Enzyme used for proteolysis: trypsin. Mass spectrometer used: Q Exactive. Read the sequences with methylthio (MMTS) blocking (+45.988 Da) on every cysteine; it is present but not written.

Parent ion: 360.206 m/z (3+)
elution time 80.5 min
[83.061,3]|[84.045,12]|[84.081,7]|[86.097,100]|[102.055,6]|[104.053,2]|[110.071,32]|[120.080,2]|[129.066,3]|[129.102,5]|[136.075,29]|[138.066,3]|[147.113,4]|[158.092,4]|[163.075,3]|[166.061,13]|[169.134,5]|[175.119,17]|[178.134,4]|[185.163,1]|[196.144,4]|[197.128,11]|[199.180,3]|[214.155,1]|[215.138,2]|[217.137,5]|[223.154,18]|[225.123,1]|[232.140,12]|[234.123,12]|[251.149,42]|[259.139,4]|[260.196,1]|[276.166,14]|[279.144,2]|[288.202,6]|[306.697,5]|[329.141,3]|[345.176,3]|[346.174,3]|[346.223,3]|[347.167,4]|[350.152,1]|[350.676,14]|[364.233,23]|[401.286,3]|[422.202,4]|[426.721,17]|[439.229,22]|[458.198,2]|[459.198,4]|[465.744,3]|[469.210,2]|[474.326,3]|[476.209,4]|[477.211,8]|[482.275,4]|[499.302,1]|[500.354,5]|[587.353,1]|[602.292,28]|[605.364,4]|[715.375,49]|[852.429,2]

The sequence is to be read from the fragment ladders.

With a charge of 3+, the precursor at m/z 360.206 amounts to 1077.596 Da as a neutral molecule.

y series, C-terminal residue first, counted from water plus a proton (19.018):
y1 175.119: +156.101 = R
y2 276.166: +101.047 = T
y3 439.229: +163.063 = Y
y4 602.292: +163.063 = Y
y5 715.375: +113.083 = L/I
y6 852.429: +137.054 = H
From the last y ion to the intact peptide (MH+): 226.17 = tentatively L/I + L/I

These singly charged ions give only part of the sequence: <226.17>HLYYTR. Any L could be I.

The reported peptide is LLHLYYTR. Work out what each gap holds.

Gap 226.17 -> LL (226.168)
Peptide mass: 1077.597 Da (calculated).

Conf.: confident
Marked peaks: imm(L/I) = 86.097, imm(H) = 110.071, imm(Y) = 136.075, y1-NH3 = 158.092, y1 = 175.119, a2 = 199.180, internal LH-CO = 223.154, internal LH = 251.149, y2-NH3 = 259.139, y2 = 276.166, b3-H2O = 346.223, b3 = 364.233, y3-NH3 = 422.202, y6++ = 426.721, y3 = 439.229, y4 = 602.292, y5 = 715.375, y6 = 852.429